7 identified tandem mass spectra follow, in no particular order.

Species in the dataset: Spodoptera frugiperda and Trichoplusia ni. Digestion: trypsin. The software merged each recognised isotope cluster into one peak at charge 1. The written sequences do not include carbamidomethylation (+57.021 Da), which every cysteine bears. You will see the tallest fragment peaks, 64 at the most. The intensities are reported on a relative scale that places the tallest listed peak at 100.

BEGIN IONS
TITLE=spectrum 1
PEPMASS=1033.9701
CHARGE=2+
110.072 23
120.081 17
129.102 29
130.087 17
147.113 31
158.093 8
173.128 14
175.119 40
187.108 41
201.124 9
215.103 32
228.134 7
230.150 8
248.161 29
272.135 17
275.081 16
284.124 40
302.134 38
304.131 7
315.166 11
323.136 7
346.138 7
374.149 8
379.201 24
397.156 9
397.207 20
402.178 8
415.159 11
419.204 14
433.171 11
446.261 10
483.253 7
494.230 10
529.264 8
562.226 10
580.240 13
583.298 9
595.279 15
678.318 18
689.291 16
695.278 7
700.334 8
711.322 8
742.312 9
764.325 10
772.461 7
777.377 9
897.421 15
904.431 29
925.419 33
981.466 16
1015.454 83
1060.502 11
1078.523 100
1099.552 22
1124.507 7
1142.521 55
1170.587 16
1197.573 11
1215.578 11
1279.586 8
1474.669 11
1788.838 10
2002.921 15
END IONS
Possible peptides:
- DVSINCVHPGFVM(ox)TDMTK, 99%
Modified residues: oxidation on M13
Monoisotopic mass: 2065.9271 Da
Mass error: -0.7 ppm
Ion assignments: {"y1": 147.11, "y2": 248.16, "y3": 379.20, "y4": 494.23, "y5": 595.28, "y6": 742.31, "y10": 1142.52, "y11": 1279.59, "b2": 215.10, "b3": 302.13, "b5": 529.26, "b6": 689.29, "b8": 925.42, "y1-H2O": 129.10, "y1-NH3": 130.09, "y2-H2O": 230.15, "y6-CH4SO": 678.32, "y7-CH4SO": 777.38, "y9-CH4SO": 981.47, "y10-CH4SO": 1078.52, "y10-H2O": 1124.51, "y11-CH4SO": 1215.58, "y16-CH4SO": 1788.84, "b3-H2O": 284.12, "b4-H2O": 397.21, "a2": 187.11, "a8": 897.42, "int. SI-CO": 173.13, "int. SI": 201.12, "int. IN": 228.13, "int. NC": 275.08, "int. SIN": 315.17, "int. NCV": 374.15, "imm(H)": 110.07, "imm(F)": 120.08}

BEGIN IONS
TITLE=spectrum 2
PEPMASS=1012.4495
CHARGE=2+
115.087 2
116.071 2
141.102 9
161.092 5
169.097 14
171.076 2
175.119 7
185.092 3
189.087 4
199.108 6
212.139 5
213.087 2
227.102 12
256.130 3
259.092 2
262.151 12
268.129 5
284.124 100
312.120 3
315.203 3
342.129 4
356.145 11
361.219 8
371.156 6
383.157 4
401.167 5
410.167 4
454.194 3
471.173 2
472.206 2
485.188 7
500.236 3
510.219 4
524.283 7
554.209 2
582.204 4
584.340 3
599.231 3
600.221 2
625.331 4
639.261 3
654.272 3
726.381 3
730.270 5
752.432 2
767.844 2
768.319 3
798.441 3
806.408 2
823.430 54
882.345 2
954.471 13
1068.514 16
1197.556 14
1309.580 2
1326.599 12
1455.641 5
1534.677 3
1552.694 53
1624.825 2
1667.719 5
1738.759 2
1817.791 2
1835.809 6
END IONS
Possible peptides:
- TSPADPEEENMPTTYVSR, 99%
Modified residues: none
Monoisotopic mass: 2022.8841 Da
Mass error: +0.2 ppm
Ion assignments: {"y1": 175.12, "y2": 262.15, "y3": 361.22, "y4": 524.28, "y5": 625.33, "y6": 726.38, "y7": 823.43, "y8": 954.47, "y9": 1068.51, "y10": 1197.56, "y11": 1326.60, "y12": 1455.64, "y13": 1552.69, "y14": 1667.72, "y15": 1738.76, "y16": 1835.81, "b2": 189.09, "b5": 472.21, "y7-NH3": 806.41, "y11-NH3": 1309.58, "y13-H2O": 1534.68, "y13-H2O 2+": 767.84, "y16-H2O": 1817.79, "b2-H2O": 171.08, "b3-H2O": 268.13, "b5-H2O": 454.19, "a2": 161.09, "int. PA-CO": 141.10, "int. PA": 169.10, "int. SP": 185.09, "int. PT": 199.11, "int. DP": 213.09, "int. PE": 227.10, "int. SPA": 256.13, "int. EE": 259.09, "int. PAD": 284.12, "int. DPE": 342.13, "int. PEE": 356.15, "int. SPAD": 371.16, "int. DPEE": 471.17, "int. PEEE": 485.19, "int. PADPE": 510.22, "int. PEEEN": 599.23, "int. PADPEE": 639.26, "int. PEEENM": 730.27}

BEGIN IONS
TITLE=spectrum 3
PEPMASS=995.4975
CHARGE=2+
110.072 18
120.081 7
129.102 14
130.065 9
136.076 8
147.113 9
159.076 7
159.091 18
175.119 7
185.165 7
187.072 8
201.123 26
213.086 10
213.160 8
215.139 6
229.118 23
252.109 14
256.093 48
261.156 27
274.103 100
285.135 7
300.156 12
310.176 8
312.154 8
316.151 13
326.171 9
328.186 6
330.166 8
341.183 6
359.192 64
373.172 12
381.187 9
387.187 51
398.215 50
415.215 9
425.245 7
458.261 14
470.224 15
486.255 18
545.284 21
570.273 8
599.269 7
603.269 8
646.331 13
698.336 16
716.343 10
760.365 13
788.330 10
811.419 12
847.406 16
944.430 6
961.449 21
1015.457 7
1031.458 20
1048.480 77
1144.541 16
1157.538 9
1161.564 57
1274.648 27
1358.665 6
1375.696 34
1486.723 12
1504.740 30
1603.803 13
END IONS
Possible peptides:
- ASDIVETLISNSNTFHNK, 99%
Modified residues: none
Monoisotopic mass: 1988.9803 Da
Mass error: +0.1 ppm
Source protein: tRNA (adenine(58)-N(1))-methyltransferase non-catalytic subunit TRM6 (LOC118263115, A0A9R0CVN9)
Location: 116-133
Species: Spodoptera frugiperda
Ion assignments: {"y1": 147.11, "y2": 261.16, "y3": 398.22, "y4": 545.28, "y5": 646.33, "y7": 847.41, "y8": 961.45, "y9": 1048.48, "y10": 1161.56, "y11": 1274.65, "y12": 1375.70, "y13": 1504.74, "y14": 1603.80, "b2": 159.08, "b3": 274.10, "b4": 387.19, "b5": 486.26, "b7": 716.34, "y1-H2O": 129.10, "y3-NH3": 381.19, "y8-NH3": 944.43, "y9-NH3": 1031.46, "y10-NH3": 1144.54, "y12-NH3": 1358.67, "y13-H2O": 1486.72, "b3-H2O": 256.09, "b7-H2O": 698.34, "b8-H2O": 811.42, "a4": 359.19, "a5": 458.26, "int. IV-CO": 185.17, "int. IS": 201.12, "int. IV": 213.16, "int. TL": 215.14, "int. DI": 229.12, "int. HN": 252.11, "int. FH": 285.14, "int. VET-H2O": 312.15, "int. SDI": 316.15, "int. DIV": 328.19, "int. VET": 330.17, "int. SDIV": 415.22, "imm(H)": 110.07, "imm(F)": 120.08}

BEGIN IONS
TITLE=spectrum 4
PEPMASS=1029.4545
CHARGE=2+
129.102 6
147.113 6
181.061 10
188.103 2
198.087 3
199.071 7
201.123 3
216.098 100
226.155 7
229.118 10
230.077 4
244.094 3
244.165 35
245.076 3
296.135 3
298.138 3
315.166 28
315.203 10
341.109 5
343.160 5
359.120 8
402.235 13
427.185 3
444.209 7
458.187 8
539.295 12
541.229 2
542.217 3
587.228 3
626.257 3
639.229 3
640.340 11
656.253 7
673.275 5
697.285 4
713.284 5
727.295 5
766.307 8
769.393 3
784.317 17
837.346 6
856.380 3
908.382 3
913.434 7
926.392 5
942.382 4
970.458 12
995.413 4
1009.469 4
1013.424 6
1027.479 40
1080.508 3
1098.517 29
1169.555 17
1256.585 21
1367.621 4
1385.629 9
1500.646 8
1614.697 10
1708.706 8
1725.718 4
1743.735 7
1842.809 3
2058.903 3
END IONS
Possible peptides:
- SQVENDESAAGGGSETHSAPK, 99%
Modified residues: none
Monoisotopic mass: 2056.8934 Da
Mass error: +0.5 ppm
Source protein: COP9 signalosome complex subunit 7b (LOC118268739, A0A9R0D406)
Location: 233-253
Species: Spodoptera frugiperda
Ion assignments: {"y1": 147.11, "y2": 244.17, "y3": 315.20, "y4": 402.24, "y5": 539.30, "y6": 640.34, "y9": 913.43, "y10": 970.46, "y11": 1027.48, "y12": 1098.52, "y13": 1169.56, "y14": 1256.59, "y15": 1385.63, "y16": 1500.65, "y17": 1614.70, "y19": 1842.81, "b2": 216.10, "b3": 315.17, "b4": 444.21, "b6": 673.28, "y1-H2O": 129.10, "y2-H2O": 226.16, "y11-H2O": 1009.47, "y12-H2O": 1080.51, "y15-H2O": 1367.62, "b2-H2O": 198.09, "b2-NH3": 199.07, "b3-NH3": 298.14, "b4-NH3": 427.19, "b5-NH3": 541.23, "b6-NH3": 656.25, "b7-H2O": 784.32, "b9-H2O": 942.38, "b10-H2O": 1013.42, "a2": 188.10, "int. VE-CO": 201.12, "int. VE": 229.12, "int. ND": 230.08, "int. EN": 244.09, "int. DE": 245.08, "int. HSA": 296.14, "int. END-H2O": 341.11, "int. VEN": 343.16, "int. END": 359.12, "int. VEND": 458.19}

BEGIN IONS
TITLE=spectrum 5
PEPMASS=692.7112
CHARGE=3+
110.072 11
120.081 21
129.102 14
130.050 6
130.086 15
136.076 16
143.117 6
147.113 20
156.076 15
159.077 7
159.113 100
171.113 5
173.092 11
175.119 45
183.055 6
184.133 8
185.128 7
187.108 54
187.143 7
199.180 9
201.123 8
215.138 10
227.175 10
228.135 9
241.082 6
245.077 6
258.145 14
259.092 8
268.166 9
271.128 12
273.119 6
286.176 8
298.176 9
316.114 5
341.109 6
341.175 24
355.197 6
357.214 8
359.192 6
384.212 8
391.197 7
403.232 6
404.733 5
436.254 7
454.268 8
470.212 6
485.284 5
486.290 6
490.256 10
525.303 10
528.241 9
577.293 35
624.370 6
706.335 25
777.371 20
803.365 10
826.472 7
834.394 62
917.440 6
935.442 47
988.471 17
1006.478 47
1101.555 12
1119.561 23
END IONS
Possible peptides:
- SVATLAVTTLLATGAESSIDR, 99%
Modified residues: none
Monoisotopic mass: 2075.1110 Da
Mass error: +0.4 ppm
Ion assignments: {"y1": 175.12, "y3": 403.23, "y4": 490.26, "y5": 577.29, "y6": 706.34, "y7": 777.37, "y8": 834.39, "y9": 935.44, "y10": 1006.48, "y11": 1119.56, "b2": 187.11, "b3": 258.15, "b4": 359.19, "y2-NH3": 273.12, "y10-H2O": 988.47, "y11-H2O": 1101.56, "b5-H2O": 454.27, "b6-H2O": 525.30, "b7-H2O": 624.37, "b9-H2O": 826.47, "a2": 159.11, "int. VA-CO": 143.12, "int. TG": 159.08, "int. VA": 171.11, "int. AT": 173.09, "int. LA": 185.13, "int. TL-CO": 187.14, "int. LL-CO": 199.18, "int. VT": 201.12, "int. TL": 215.14, "int. LL": 227.18, "int. ATL-H2O": 268.17, "int. ATL": 286.18, "int. ATLA": 357.21}

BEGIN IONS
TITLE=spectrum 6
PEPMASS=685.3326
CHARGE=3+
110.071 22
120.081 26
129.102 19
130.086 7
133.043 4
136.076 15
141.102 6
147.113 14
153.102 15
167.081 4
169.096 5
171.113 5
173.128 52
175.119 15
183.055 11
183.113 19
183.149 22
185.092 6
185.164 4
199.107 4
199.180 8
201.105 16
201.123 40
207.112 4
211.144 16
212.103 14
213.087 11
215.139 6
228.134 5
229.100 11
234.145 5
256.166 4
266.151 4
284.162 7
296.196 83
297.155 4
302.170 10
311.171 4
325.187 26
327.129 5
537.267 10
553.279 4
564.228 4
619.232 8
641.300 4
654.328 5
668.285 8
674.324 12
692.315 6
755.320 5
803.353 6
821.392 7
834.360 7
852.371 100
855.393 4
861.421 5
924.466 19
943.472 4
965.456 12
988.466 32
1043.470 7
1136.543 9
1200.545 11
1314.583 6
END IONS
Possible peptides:
- SLTPMPINPDPAQFNM(ox)HK, 90%
Modified residues: oxidation on M16
Monoisotopic mass: 2052.9761 Da
Mass error: -0.1 ppm
Ion assignments: {"y1": 147.11, "y5": 692.32, "y8": 988.47, "y10": 1200.55, "y11": 1314.58, "b2": 201.12, "b3": 302.17, "y1-H2O": 129.10, "y1-NH3": 130.09, "y6-NH3": 803.35, "y8-CH4SO": 924.47, "y10-CH4SO": 1136.54, "b2-H2O": 183.11, "b3-H2O": 284.16, "a2": 173.13, "int. PAQ": 297.16, "int. PIN": 325.19, "int. NPD": 327.13, "int. PINPD": 537.27, "int. PMPIN": 553.28, "imm(H)": 110.07, "imm(F)": 120.08}

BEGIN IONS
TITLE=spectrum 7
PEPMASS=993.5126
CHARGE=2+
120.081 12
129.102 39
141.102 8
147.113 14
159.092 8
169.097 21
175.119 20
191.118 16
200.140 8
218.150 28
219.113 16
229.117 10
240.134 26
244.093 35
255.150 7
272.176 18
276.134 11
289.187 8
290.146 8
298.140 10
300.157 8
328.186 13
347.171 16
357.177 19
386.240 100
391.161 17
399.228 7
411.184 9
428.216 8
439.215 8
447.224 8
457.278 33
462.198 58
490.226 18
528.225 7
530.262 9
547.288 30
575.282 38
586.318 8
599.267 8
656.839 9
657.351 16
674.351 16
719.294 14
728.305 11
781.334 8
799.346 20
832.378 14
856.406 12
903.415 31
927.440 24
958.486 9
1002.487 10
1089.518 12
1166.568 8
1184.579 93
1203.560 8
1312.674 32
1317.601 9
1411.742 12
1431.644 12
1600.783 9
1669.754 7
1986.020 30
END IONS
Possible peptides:
- AFQDLVKPEATEAEAPAAK, 99%
Modified residues: none
Monoisotopic mass: 1985.0106 Da
Mass error: +0.0 ppm
Source protein: Uncharacterized protein LOC118279006 (LOC118279006, A0A9R0F3W3)
Location: 1998-2016
Species: Spodoptera frugiperda
Ion assignments: {"y1": 147.11, "y2": 218.15, "y3": 289.19, "y4": 386.24, "y5": 457.28, "y6": 586.32, "y7": 657.35, "y10": 958.49, "y12": 1184.58, "y13": 1312.67, "y13 2+": 656.84, "y14": 1411.74, "b2": 219.11, "b3": 347.17, "b4": 462.20, "b5": 575.28, "b6": 674.35, "b15": 1600.78, "y1-H2O": 129.10, "y2-H2O": 200.14, "y12-H2O": 1166.57, "a2": 191.12, "a5": 547.29, "precursor": 1986.02, "int. AP-CO": 141.10, "int. AP": 169.10, "int. DL": 229.12, "int. APA": 240.13, "int. QD": 244.09, "int. FQ": 276.13, "int. PEA": 298.14, "int. DLV": 328.19, "int. QDL": 357.18, "int. FQD": 391.16, "int. PEATEA": 599.27, "imm(F)": 120.08}